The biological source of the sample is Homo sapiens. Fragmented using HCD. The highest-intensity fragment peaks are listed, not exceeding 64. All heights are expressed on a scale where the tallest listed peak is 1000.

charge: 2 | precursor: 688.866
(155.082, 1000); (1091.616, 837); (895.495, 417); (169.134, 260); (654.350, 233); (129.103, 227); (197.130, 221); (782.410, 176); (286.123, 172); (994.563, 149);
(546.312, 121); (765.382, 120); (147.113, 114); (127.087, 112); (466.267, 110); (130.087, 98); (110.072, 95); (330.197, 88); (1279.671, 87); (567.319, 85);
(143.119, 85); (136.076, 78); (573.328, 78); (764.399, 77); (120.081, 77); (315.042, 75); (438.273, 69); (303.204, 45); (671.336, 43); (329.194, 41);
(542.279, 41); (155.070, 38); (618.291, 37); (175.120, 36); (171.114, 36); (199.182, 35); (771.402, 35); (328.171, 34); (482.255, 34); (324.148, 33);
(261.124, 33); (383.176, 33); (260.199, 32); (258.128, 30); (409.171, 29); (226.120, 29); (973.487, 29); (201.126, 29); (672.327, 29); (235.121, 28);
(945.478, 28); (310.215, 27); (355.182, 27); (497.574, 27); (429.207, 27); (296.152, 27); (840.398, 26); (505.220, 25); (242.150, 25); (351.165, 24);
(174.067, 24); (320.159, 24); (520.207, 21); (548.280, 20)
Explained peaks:
y1+ +K 147.113
y3+ +GV 303.204
y4+ +Y 466.267
y5+ +T 567.319
y6+ +S 654.350
y7+ +Q 782.410
y8+ +I 895.495
y9+ +V 994.563
y10+ +P 1091.616
y10++ 546.312
y12+ +GM 1279.671
b2+ +PG 155.082
b3+ +M 286.123
b4+ +P 383.176
y1-H2O+ 129.103
y1-NH3+ 130.087
y7-H2O+ 764.399
y7-NH3+ 765.382
a2+ 127.087
a3+ 258.128
a4+ 355.182
int PV-CO 169.134
int PV 197.130
int IQ 242.150
int PVI 310.215
int MPV 328.171
int STYG 409.171
int PVIQ 438.273
immonium Y 136.076
Top candidate: PGMPVIQSTYGVK
Reliability: almost certain
Alternatives: -
Modifications: none | Formula: C62H101N15O18S | Protein: Transcription factor SOX-5 (SOX5, P35711) | Protein positions: 704-716